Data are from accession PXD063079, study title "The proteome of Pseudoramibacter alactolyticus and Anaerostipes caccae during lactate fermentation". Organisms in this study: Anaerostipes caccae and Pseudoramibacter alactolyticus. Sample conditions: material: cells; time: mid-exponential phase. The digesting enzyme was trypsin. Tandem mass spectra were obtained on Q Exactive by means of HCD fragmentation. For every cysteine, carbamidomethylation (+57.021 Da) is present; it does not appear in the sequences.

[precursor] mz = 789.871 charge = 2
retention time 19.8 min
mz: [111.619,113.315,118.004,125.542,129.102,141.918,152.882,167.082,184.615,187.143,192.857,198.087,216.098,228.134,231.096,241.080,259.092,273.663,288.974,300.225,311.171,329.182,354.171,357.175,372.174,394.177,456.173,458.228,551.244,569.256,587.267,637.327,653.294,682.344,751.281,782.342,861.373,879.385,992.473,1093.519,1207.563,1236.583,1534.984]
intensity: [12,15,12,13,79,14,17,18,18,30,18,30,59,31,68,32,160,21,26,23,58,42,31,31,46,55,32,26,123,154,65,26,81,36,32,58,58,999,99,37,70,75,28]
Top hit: EEINTIPEGTTSCK
Confidence: secure, 99%
Modified residues: only the fixed ones; Formula: C64H107N17O27S; Share of listed intensity explained: 81%; Bond coverage: 8 of 13; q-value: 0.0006; Neutral mass: 1577.727 Da; Order not shown by the fragments: G9-T11, S12-K14
Ions assigned: 129.102 y(1)-H2O; 198.087 internal-NT-H2O; 216.098 internal-NT; 228.134 internal-IN; 231.096 a(2); 241.080 b(2)-H2O; 259.092 b(2); 311.171 internal-INT-H2O; 329.182 internal-INT; 354.171 b(3)-H2O; 357.175 internal-EIN; 372.174 b(3); 394.177 y(3); 458.228 internal-EINT; 569.256 b(5)-H2O; 587.267 b(5); 653.294 y(6); 682.344 b(6)-H2O; 782.342 y(7); 861.373 y(8)-H2O; 879.385 y(8); 992.473 y(9); 1093.519 y(10); 1207.563 y(11)